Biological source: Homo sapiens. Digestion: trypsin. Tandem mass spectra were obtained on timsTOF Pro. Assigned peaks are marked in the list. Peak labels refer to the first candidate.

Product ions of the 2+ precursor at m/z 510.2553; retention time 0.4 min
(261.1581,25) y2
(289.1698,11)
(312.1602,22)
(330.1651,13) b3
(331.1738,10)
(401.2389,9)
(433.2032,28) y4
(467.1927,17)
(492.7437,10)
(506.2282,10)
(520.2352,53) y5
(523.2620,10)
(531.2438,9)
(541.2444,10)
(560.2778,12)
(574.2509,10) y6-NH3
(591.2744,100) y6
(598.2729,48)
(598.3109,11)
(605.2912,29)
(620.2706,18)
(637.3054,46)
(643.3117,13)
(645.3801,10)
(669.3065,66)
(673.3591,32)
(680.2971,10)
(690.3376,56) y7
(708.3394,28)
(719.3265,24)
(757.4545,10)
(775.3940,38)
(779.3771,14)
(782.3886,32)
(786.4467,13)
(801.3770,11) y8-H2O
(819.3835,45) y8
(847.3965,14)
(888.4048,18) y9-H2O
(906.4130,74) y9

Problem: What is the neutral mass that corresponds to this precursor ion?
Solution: First m/z − 1.00728, then × 2: 1018.496 Da.

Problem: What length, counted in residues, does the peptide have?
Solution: A total of 10 residues.

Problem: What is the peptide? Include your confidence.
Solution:
1. LSEVASGDNK (very high)

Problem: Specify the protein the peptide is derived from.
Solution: 14-3-3 protein beta/alpha (YWHAB, P31946), residues 131 to 140.

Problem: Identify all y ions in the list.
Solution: y2, y4, y5, y6, y7, y8 and y9.

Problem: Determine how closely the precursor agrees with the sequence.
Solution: Since the calculated m/z is 510.2538, the error works out to +2.9 ppm.